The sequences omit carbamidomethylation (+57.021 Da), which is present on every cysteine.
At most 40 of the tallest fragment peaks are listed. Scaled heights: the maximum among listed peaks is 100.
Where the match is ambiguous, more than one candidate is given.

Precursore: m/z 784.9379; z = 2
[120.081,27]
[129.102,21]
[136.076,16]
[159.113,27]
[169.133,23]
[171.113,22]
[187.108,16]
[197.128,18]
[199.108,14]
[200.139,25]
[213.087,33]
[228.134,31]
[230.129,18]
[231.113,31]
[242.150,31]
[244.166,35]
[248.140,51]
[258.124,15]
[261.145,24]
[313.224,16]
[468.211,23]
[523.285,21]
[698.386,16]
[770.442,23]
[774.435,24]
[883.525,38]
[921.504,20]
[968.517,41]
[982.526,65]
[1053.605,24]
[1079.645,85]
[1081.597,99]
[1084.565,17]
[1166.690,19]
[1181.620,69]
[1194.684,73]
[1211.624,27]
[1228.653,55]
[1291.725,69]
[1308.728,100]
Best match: LGAVGAIRDEVLNLE [99%]
Modified residues: none; Calculated monoisotopic mass: 1567.8570 Da; Bond coverage: 7 of 14; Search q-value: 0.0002; Measured neutral mass: 1567.861 Da; Peptide ends: one end was not made by the enzyme
Fragment annotation:
[120.081,27] "unassigned"
[129.102,21] "unassigned"
[136.076,16] "unassigned"
[159.113,27] "unassigned"
[169.133,23] "unassigned"
[171.113,22] "b2"
[187.108,16] "unassigned"
[197.128,18] "unassigned"
[199.108,14] "unassigned"
[200.139,25] "LN-CO internal"
[213.087,33] "unassigned"
[228.134,31] "LN internal"
[230.129,18] "unassigned"
[231.113,31] "unassigned"
[242.150,31] "b3"
[244.166,35] "unassigned"
[248.140,51] "unassigned"
[258.124,15] "unassigned"
[261.145,24] "y2"
[313.224,16] "unassigned"
[468.211,23] "unassigned"
[523.285,21] "unassigned"
[698.386,16] "unassigned"
[770.442,23] "unassigned"
[774.435,24] "unassigned"
[883.525,38] "unassigned"
[921.504,20] "unassigned"
[968.517,41] "unassigned"
[982.526,65] "b10"
[1053.605,24] "a11"
[1079.645,85] "unassigned"
[1081.597,99] "b11"
[1084.565,17] "unassigned"
[1166.690,19] "a12"
[1181.620,69] "unassigned"
[1194.684,73] "b12"
[1211.624,27] "y11-NH3"
[1228.653,55] "y11"
[1291.725,69] "unassigned"
[1308.728,100] "b13"

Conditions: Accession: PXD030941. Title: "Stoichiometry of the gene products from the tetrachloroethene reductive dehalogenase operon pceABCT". The protein sample was treated with trypsin for digestion. Tandem mass spectra were obtained on Orbitrap Exploris 480.